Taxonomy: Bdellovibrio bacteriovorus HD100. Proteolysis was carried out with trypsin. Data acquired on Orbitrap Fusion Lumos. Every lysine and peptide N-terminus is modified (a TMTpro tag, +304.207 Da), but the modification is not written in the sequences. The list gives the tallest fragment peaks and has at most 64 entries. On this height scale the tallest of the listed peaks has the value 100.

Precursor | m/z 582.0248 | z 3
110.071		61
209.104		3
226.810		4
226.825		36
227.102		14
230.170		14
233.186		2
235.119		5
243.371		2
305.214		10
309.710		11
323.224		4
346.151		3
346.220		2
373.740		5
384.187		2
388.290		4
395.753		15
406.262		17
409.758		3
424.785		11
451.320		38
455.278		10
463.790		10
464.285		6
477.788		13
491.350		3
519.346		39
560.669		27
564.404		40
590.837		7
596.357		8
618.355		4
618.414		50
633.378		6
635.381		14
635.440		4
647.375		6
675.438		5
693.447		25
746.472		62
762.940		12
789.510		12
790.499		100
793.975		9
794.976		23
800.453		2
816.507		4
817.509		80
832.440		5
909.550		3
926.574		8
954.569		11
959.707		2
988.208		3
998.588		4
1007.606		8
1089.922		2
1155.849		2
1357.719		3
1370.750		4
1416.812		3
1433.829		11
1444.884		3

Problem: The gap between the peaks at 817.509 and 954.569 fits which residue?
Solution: Difference 137.060, in line with histidine (H) (residue mass 137.059).

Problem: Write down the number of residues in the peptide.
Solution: The peptide is 10 residues long.

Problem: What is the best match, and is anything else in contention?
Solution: TLVQAHPELK, 0.99

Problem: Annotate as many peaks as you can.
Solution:
  110.071 H immonium
  209.104 internal-AH
  227.102 internal-PE
  235.119 internal-HP
  305.214 cleaved tag
  395.753 y4²⁺
  406.262 b1
  451.320 y1
  455.278 y5-H2O²⁺
  464.285 y5²⁺
  477.788 b6²⁺
  491.350 a2
  519.346 b2
  564.404 y2
  590.837 b8²⁺
  618.414 b3
  647.375 b9²⁺
  675.438 y3-H2O
  693.447 y3
  746.472 b4
  789.510 a5
  790.499 y4
  817.509 b5
  909.550 y5-H2O
  926.574 a6
  954.569 b6
  998.588 y6

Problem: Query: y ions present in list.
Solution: y1, y2, y3, y4, y5 and y6.

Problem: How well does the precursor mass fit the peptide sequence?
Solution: A theoretical m/z of 582.0253 puts the error at -0.8 ppm.